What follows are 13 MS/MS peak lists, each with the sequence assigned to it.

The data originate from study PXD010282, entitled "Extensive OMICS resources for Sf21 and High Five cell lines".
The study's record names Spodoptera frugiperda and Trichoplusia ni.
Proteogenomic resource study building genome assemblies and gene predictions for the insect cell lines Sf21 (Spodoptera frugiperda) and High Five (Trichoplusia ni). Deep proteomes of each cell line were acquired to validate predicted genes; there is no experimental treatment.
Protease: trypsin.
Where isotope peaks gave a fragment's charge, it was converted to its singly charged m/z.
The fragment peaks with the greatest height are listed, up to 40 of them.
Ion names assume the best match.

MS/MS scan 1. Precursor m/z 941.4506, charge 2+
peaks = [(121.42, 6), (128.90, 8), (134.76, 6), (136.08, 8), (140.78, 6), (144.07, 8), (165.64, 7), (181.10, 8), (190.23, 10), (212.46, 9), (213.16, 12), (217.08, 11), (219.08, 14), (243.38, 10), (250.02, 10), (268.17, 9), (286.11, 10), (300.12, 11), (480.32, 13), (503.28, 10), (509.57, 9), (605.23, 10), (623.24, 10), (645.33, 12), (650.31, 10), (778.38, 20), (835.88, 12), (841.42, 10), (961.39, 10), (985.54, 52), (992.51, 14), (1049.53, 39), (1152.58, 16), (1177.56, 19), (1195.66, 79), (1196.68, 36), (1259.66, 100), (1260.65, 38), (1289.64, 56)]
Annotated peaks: 1259.66 y11 | 1195.66 y11-CH4SO | 985.54 y9-CH4SO | 1049.53 y9 | 778.38 y6 | 219.08 b2 | 992.51 y8 | 503.28 y4 | 623.24 b6 | 650.31 y5 | 605.23 b6-H2O | 268.17 internal PLG
Shortlist: {"MSSTDTPLGTLQM(+15.99)LQDK": "90%"}
Chemical formula: C77H132N20O30S2; Precursor error: +0.4 ppm; Observed mass: 1880.887 Da; Residues the ladder does not order: M1-S2, S3-T6, P7-L8, T10-L11, L14-K17

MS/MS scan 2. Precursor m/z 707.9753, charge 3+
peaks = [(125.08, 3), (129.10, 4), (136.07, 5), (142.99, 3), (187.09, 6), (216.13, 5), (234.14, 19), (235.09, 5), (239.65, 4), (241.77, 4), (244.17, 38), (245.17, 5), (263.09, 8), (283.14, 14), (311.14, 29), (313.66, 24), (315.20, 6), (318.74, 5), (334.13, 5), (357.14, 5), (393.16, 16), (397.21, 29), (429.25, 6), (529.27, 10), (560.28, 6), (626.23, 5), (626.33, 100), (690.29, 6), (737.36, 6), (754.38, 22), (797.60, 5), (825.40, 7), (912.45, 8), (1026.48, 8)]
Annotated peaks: 626.33 y5 | 313.66 y5^2 | 754.38 y6 | 529.27 y4 | 912.45 y8 | 263.09 b2 | 1026.48 y9 | 737.36 y6-NH3 | 334.13 b3 | 235.09 a2
Shortlist: {"MMAAM(+15.99)SNNQTNSAQPPEQR": "90%"}
Chemical formula: C82H136N28O32S3; Precursor error: +0.1 ppm; Protein's organism: Trichoplusia ni; Observed mass: 2120.904 Da; Residues the ladder does not order: A4-T10, S12-A13, P16-R19

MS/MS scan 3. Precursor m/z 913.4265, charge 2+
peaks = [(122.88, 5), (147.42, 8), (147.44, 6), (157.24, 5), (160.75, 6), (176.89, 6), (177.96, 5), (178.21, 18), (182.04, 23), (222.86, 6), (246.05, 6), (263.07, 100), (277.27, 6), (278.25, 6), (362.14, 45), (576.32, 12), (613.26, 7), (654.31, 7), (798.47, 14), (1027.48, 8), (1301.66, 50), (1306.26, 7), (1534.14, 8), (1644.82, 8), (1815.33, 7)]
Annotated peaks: 263.07 b2 | 1301.66 y12 | 362.14 b3 | 576.32 y5 | 613.26 internal PTDNNA
Shortlist: {"DM(+15.99)VYPTDNNAIAMVQK": "90%"}
Chemical formula: C77H124N20O27S2; Precursor error: -0.1 ppm; Protein's organism: Trichoplusia ni; Observed mass: 1824.838 Da; Residues the ladder does not order: D1-M2, P5-I11, A12-K16

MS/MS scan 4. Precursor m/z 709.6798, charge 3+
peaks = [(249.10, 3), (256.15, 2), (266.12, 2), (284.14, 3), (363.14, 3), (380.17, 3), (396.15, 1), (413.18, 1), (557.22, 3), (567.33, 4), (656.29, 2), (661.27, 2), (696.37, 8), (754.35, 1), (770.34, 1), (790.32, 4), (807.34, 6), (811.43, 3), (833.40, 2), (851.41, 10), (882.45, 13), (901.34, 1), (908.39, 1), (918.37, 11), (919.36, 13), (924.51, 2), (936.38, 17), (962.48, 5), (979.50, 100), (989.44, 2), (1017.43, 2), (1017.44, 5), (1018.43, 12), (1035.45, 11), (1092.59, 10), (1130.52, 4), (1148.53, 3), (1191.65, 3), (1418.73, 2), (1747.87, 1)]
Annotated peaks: 979.50 y7 | 936.38 b8 | 919.36 b8-NH3 | 882.45 y6 | 1018.43 b9-NH3 | 918.37 b8-H2O | 1035.45 b9 | 1092.59 y8 | 696.37 y5 | 807.34 b7 | 962.48 y7-NH3 | 1017.44 b9-H2O | 1130.52 b10-H2O | 567.33 y4 | 790.32 b7-NH3 | 380.17 b3 | 284.14 internal PW | 363.14 b3-NH3 | 1191.65 y9 | 249.10 b2-NH3 | 1148.53 b10 | 557.22 internal PSNEE | 266.12 b2 | 256.15 internal PW-CO | 656.29 internal PSNEEV | 661.27 b6-NH3 | 833.40 internal PWETYR | 1747.87 y14 | 908.39 a8 | 413.18 internal PWE
Shortlist: {"QHNPSNEEVIPWETYRK": "99%"}
Chemical formula: C94H139N27O30; Precursor error: -0.3 ppm; Protein's organism: Trichoplusia ni; Observed mass: 2126.018 Da; Residues the ladder does not order: Q1-H2, P4-E7, T14-K17

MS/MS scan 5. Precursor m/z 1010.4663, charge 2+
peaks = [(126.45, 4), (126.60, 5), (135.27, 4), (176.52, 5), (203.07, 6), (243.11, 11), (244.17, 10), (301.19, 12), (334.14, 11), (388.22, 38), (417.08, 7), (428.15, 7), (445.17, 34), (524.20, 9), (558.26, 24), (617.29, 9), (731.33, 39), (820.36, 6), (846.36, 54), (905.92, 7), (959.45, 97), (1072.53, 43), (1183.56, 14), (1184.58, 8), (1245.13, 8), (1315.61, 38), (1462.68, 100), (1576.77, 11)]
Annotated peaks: 1462.68 y13 | 959.45 y9 | 846.36 y8 | 1072.53 y10 | 731.33 y7 | 388.22 y4 | 1315.61 y12 | 445.17 b4 | 558.26 b5 | 1183.56 y11-NH3 | 301.19 y3 | 243.11 internal NQ | 244.17 y2 | 617.29 y6 | 820.36 b7 | 203.07 b2
Shortlist: {"DSNQLFDQILDNNDSGPK": "99%"}
Chemical formula: C84H130N24O34; Precursor error: -0.0 ppm; Protein's organism: Trichoplusia ni; Observed mass: 2018.918 Da; Residues the ladder does not order: D1-S2, N3-Q4, N13-D14, P17-K18

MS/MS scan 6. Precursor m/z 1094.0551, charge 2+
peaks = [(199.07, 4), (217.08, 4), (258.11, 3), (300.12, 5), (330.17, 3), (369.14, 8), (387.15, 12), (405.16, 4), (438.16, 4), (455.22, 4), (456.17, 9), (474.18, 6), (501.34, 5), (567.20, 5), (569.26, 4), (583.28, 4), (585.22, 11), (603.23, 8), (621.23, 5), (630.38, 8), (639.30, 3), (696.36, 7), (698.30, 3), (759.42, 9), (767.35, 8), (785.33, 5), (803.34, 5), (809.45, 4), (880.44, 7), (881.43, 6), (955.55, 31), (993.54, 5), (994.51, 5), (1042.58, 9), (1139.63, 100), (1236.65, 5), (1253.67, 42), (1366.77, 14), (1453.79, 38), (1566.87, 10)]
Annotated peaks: 1139.63 y10 | 1253.67 y11 | 1453.79 y13 | 955.55 y8 | 1366.77 y12 | 387.15 b4-H2O | 1566.87 y14 | 759.42 y6 | 1042.58 y9 | 630.38 y5 | 603.23 b6-H2O | 696.36 internal PVEEQL | 474.18 b5-H2O | 803.34 b8-H2O | 1236.65 y11-NH3 | 501.34 y4 | 300.12 b3-H2O | 621.23 b6 | 583.28 internal PVEEQ | 405.16 b4 | 455.22 internal PVEE | 217.08 b2 | 199.07 b2-H2O | 639.30 internal PSPVEE | 258.11 internal EQ | 330.17 internal SEI
Shortlist: {"ESTSSEISLNPSPVEEQLLK": "99%"}
Chemical formula: C93H155N23O37; Precursor error: +0.1 ppm; Protein's organism: Trichoplusia ni; Observed mass: 2186.096 Da; Residues the ladder does not order: E1-S2, T3-S4, S5-E6, P13-V14, Q17-K20

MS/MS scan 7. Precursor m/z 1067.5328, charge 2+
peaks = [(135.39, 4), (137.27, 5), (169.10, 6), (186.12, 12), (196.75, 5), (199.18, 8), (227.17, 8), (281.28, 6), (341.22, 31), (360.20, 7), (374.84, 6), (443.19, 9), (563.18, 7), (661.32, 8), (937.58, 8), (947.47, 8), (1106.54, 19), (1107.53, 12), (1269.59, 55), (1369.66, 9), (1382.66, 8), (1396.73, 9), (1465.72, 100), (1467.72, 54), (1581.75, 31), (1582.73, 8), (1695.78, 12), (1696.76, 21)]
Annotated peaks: 1465.72 y14 | 1269.59 y12 | 341.22 b3 | 1106.54 y11 | 443.19 internal NVND | 661.32 y7 | 227.17 b2 | 199.18 a2 | 360.20 y4
Shortlist: {"LINVNDPVYC(+57.02)TALETAAGGR": "90%"}
Chemical formula: C91H148N26O31S; Precursor error: -0.7 ppm; Protein's organism: Trichoplusia ni; Observed mass: 2133.051 Da; Residues the ladder does not order: V4-D6, P7-V8, C10-L13, E14-A16, A17-R20

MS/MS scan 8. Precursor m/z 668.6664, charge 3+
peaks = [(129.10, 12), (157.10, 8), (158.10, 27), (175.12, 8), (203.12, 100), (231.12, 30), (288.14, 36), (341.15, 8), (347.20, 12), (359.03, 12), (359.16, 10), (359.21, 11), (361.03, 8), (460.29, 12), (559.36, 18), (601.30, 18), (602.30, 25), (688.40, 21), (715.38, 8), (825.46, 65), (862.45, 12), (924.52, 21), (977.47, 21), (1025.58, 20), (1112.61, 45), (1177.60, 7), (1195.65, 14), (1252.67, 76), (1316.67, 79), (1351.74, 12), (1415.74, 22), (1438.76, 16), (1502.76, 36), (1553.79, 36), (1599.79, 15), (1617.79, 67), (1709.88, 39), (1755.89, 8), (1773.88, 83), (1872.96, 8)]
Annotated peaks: 203.12 a2 | 1773.88 y17 | 1316.67 y12 | 1252.67 y12-CH4SO | 1617.79 y15 | 825.46 y7 | 1112.61 y10 | 1709.88 y17-CH4SO | 1502.76 y14 | 1553.79 y15-CH4SO | 288.14 b3 | 231.12 b2 | 1415.74 y13 | 688.40 y6 | 924.52 y8 | 1025.58 y9 | 559.36 y5 | 1438.76 y14-CH4SO | 1599.79 y15-H2O | 1195.65 y11-CH4SO | 129.10 internal VG-CO | 347.20 y3 | 460.29 y4 | 1351.74 y13-CH4SO | 359.16 internal GVDS | 1872.96 y18 | 175.12 y1 | 1755.89 y17-H2O | 157.10 internal VG
Shortlist: {"MVGVDSVGM(+15.99)STVHEVITAR": "99%"}
Chemical formula: C83H142N24O29S2; Precursor error: -2.1 ppm; Protein's organism: Trichoplusia ni; Observed mass: 2002.977 Da; Residues the ladder does not order: G8-M9, T17-A18

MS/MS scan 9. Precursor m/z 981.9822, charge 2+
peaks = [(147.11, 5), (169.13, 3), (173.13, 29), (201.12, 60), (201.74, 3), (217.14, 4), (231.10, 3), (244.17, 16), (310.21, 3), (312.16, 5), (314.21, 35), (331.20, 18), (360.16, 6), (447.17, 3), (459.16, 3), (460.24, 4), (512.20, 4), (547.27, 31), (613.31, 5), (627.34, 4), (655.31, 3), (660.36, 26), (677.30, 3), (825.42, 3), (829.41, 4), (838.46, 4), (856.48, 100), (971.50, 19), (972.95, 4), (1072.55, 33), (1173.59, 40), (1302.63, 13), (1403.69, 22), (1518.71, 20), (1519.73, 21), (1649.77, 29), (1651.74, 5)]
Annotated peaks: 856.48 y8 | 201.12 b2 | 1173.59 y11 | 314.21 b3 | 1072.55 y10 | 547.27 y5 | 173.13 a2 | 1649.77 y15 | 660.36 y6 | 1403.69 y13 | 1518.71 y14 | 971.50 y9 | 331.20 y3 | 244.17 y2 | 360.16 internal IMD | 312.16 internal DPV | 147.11 y1 | 460.24 y4 | 231.10 internal TE | 447.17 internal DTET | 310.21 internal PVL
Shortlist: {"SLIMDTETTDPVLSESPK": "99%"}
Chemical formula: C83H139N19O33S; Precursor error: -0.3 ppm; Protein's organism: Trichoplusia ni; Observed mass: 1961.950 Da; Residues the ladder does not order: S1-L2, T6-E7, P11-V12

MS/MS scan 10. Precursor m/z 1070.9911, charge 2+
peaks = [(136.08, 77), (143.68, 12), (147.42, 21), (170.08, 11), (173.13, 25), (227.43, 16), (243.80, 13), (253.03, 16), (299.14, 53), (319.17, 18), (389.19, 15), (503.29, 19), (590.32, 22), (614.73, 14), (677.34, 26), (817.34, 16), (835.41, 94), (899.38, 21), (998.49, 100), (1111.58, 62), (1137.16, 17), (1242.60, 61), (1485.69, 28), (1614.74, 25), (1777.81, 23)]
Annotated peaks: 998.49 y10 | 835.41 y9 | 136.08 imm Y | 1111.58 y11 | 1242.60 y12 | 1485.69 y14 | 677.34 y7 | 1614.74 y15 | 173.13 a2 | 1777.81 y16 | 590.32 y6 | 899.38 b7 | 503.29 y5
Shortlist: {"SLYYENEMLYSASSGGELK": "99%"}
Chemical formula: C94H141N21O34S; Precursor error: +0.3 ppm; Protein's organism: Trichoplusia ni; Observed mass: 2139.968 Da; Residues the ladder does not order: S1-Y3, N6-E7, S11-A12, G15-K19

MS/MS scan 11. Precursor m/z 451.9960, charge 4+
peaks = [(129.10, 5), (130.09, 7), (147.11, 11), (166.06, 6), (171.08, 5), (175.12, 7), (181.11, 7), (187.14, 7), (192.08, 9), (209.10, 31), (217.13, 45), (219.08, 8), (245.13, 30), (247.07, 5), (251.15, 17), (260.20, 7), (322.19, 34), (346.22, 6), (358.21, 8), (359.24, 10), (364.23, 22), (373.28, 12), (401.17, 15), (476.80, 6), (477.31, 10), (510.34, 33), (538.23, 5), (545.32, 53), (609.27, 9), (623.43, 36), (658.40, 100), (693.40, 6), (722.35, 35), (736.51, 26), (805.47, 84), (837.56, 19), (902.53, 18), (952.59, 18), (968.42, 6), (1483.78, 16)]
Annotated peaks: 623.43 y5 | 722.35 b7 | 322.19 b3 | 510.34 y4 | 736.51 y6 | 364.23 internal LIH | 837.56 y7 | 952.59 y8 | 1483.78 y13 | 401.17 internal PTSD | 373.28 y3 | 147.11 y1 | 187.14 y3^2 | 260.20 y2 | 130.09 y1-NH3 | 476.80 y8^2 | 968.42 b9 | 129.10 y1-H2O
Shortlist: {"LAHPTSDMDTLIHLLK": "99%"}
Chemical formula: C80H133N21O24S; Precursor error: -0.2 ppm; Observed mass: 1803.955 Da; Residues the ladder does not order: L1-H3, P4-D7

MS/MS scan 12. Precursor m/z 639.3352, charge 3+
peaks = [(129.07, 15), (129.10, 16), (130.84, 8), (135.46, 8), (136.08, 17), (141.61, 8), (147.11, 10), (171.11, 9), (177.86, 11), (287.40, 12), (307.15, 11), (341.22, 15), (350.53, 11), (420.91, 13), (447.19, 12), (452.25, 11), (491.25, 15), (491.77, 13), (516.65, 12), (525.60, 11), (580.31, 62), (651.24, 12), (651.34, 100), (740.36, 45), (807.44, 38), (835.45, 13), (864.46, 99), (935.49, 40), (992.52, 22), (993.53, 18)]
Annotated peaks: 651.34 y7 | 864.46 y10 | 580.31 y6 | 740.36 b6 | 935.49 y11 | 807.44 y9 | 992.52 y12 | 136.08 imm Y | 129.10 y1-H2O | 129.07 internal AG | 447.19 b4-NH3 | 452.25 y4 | 147.11 y1 | 171.11 internal VA
Shortlist: {"QSFTYLIAGAGGVAGAYAAK": "90%"}
Chemical formula: C88H134N22O26; Precursor error: -0.1 ppm; Observed mass: 1914.984 Da; Residues the ladder does not order: Q1-L6, I7-A8, G12-V13, G15-A16, Y17-A19

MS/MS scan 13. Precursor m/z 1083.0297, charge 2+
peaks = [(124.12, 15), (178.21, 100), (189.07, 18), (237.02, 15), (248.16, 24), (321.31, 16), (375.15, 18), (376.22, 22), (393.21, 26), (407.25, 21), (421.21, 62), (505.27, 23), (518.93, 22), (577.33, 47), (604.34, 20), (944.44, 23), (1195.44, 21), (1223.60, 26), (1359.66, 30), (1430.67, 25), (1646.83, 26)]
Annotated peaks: 421.21 b4 | 1359.66 y12 | 393.21 a4 | 1430.67 y13 | 248.16 y2 | 505.27 y4 | 376.22 y3 | 604.34 y5
Shortlist: {"VTGYVSQAHMTDTGIVEQTK": "90%"}
Chemical formula: C92H149N25O33S; Precursor error: -1.0 ppm; Protein's organism: Trichoplusia ni; Observed mass: 2164.045 Da; Residues the ladder does not order: V1-Y4, V5-Q7, H9-I15, T19-K20